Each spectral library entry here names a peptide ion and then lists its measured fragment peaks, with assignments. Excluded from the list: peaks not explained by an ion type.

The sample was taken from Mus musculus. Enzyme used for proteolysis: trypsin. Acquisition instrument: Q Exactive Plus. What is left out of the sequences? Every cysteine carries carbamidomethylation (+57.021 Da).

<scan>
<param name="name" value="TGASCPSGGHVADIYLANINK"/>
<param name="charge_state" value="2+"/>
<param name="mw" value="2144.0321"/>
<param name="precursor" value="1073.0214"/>
<MZ>159.076 186.087 228.133 230.113 243.144 244.129 261.156 299.134 299.170 317.144 357.212 374.239 459.163 471.257 477.178 488.283 505.264 535.258 559.320 672.403 834.936 835.464 884.369 912.364 948.546 983.433 1011.427 1063.569 1082.478 1134.616 1197.487 1233.680 1310.580 1370.736 1427.776 1473.654 1484.771 1586.726 1651.859 1657.761 1668.875 1771.819 1884.863</MZ>
<abundance>209 175 187 218 53 198 999 186 186 101 62 283 172 92 58 526 54 79 398 350 90 395 87 374 295 94 344 183 181 542 396 277 428 106 86 312 190 215 83 290 655 181 194</abundance>
<ann>"b2" "int(AN)" "int(NI)" "b3" "y2-H2O" "y2-NH3" "y2" "b4-H2O" "int(LAN)" "b4" "y3-NH3" "y3" "b5-H2O" "y4-NH3" "b5" "y4" "int(DIYL)" "int(PSGGHV)" "y5" "y6" "y16^2" "y7" "a10" "b10" "y8" "a11" "b11" "y9" "b12" "y10" "b13" "y11" "b14" "y12" "y13" "b15" "y14" "b16" "y16-NH3" "b17" "y16" "b18" "b19"</ann>
</scan>
Estimated confidence: 0.99

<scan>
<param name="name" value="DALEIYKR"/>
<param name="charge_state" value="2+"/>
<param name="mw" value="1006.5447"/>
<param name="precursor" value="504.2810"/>
<MZ>84.045 84.081 86.097 88.040 102.055 112.087 136.076 157.133 158.092 159.076 175.119 185.128 187.071 215.139 243.134 249.159 272.160 277.155 292.165 300.154 303.213 345.699 354.707 411.247 429.198 449.249 466.277 562.332 579.360 690.391 705.350 708.402 821.487</MZ>
<abundance>50 106 999 39 38 13 372 54 14 321 317 40 319 104 160 146 33 33 30 133 62 15 15 75 71 17 215 14 443 32 16 576 171</abundance>
<ann>"E-H2O immonium" "K-NH3 immonium" "L/I immonium" "a1" "E immonium" "R-NH3 immonium" "Y immonium" "int(AL-CO)" "y1-NH3" "a2" "y1" "int(AL)" "b2" "int(LE-CO)" "int(LE)" "int(IY-CO)" "a3" "int(IY)" "int(YK)" "b3" "y2" "y5-H2O^2" "y5^2" "y6^2" "b4" "y3-NH3" "y3" "y4-NH3" "y4" "y5-H2O" "b6" "y5" "y6"</ann>
</scan>
Estimated confidence: 0.99

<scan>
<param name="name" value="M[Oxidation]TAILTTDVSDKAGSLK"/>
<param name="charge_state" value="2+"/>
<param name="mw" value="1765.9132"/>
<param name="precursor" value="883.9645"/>
<MZ>129.102 147.112 215.139 249.090 292.131 320.127 405.217 417.195 433.210 475.287 603.382 805.439 904.498 1019.522 1120.578 1203.607 1221.632 1334.718 1447.787</MZ>
<abundance>121 76 63 999 113 562 110 60 277 113 89 105 112 175 325 73 707 528 193</abundance>
<ann>"y1-H2O" "y1" "int(LT)" "b2" "a3" "b3" "a4" "int(TTDV)" "b4" "y5" "y6" "y8" "y9" "y10" "y11" "y12-H2O" "y12" "y13" "y14"</ann>
</scan>
Estimated confidence: 0.99

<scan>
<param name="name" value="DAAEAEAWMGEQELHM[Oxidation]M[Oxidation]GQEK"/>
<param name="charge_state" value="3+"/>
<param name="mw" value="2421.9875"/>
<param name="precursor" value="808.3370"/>
<MZ>187.071 258.105 272.124 369.142 387.147 444.172 458.194 461.235 544.270 724.807 755.307 790.335 828.371 892.370 918.889 1005.439 1448.621</MZ>
<abundance>999 450 306 99 290 55 96 81 53 58 187 69 63 65 77 69 85</abundance>
<ann>"b2" "b3" "int(AAE)" "b4-H2O" "b4" "int(GEQE)" "b5" "y4" "y5-CH4SO" "y12^2" "y6" "y13^2" "y7-CH4SO" "y7" "y15^2" "y8" "y12"</ann>
</scan>
Estimated confidence: 0.99